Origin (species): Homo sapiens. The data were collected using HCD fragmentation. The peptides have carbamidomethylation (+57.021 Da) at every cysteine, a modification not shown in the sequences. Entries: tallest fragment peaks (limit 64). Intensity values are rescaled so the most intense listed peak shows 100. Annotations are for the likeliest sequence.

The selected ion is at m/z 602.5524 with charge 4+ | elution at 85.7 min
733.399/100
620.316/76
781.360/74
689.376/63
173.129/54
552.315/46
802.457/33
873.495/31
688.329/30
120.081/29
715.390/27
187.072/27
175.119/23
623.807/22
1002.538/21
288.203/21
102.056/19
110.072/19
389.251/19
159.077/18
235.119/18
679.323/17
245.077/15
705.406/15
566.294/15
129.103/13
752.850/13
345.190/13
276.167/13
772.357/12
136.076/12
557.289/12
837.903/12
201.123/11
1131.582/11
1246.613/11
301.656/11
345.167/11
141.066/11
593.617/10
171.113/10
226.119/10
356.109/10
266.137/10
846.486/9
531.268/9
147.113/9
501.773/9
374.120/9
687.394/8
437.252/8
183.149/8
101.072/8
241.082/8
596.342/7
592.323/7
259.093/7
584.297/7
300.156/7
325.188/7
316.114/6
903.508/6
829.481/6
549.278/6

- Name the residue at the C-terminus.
  Arginine, i.e. R.

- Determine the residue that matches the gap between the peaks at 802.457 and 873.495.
  The gap comes to 71.038. The residue that fits is alanine (A), residue mass 71.037.

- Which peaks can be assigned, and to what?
  b7: 733.399
b6: 620.316
y13++: 781.360
y5: 689.376
y4: 552.315
y6: 802.457
y7: 873.495
y11++: 688.329
b7-H2O: 715.390
internal-GE: 187.072
y1: 175.119
y10++: 623.807
y8: 1002.538
immonium E: 102.056
immonium H: 110.072
y3: 389.251
internal-SA: 159.077
b2: 235.119
y11-H2O++: 679.323
internal-ED: 245.077
a7: 705.406
y9++: 566.294
y12++: 752.850
y5++: 345.190
y2: 276.167
y13-H2O++: 772.357
immonium Y: 136.076
y9-H2O++: 557.289
y14++: 837.903
y9: 1131.582
y10: 1246.613
b6-H2O++: 301.656
b3-H2O: 345.167
internal-SA-H2O: 141.066
internal-LG: 171.113
internal-PQ: 226.119
internal-EED-H2O: 356.109
b5-H2O++: 266.137
b8: 846.486
b5-H2O: 531.268
y8++: 501.773
internal-EED: 374.120
y7++: 437.252
immonium Q: 101.072
internal-EE-H2O: 241.082
internal-PQVSAL: 596.342
a6: 592.323
internal-EE: 259.093
internal-LGE: 300.156
internal-PQV: 325.188
internal-GEE: 316.114
b9: 903.508
b5: 549.278

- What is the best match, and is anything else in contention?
    HPQVSALLGEEDEEALHYLTR: very high

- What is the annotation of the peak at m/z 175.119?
  For m/z 175.119, the assignment is y1: the last residue (R), charge 1+.

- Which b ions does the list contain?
  b2, b5, b6, b7, b8 and b9.

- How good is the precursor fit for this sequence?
  The error is -0.4 ppm relative to the theoretical m/z of 602.5527.

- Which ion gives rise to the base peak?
  The ion b7 gives the peak at m/z 733.399; it corresponds to the first 7 residues (HPQVSAL), charge 1+.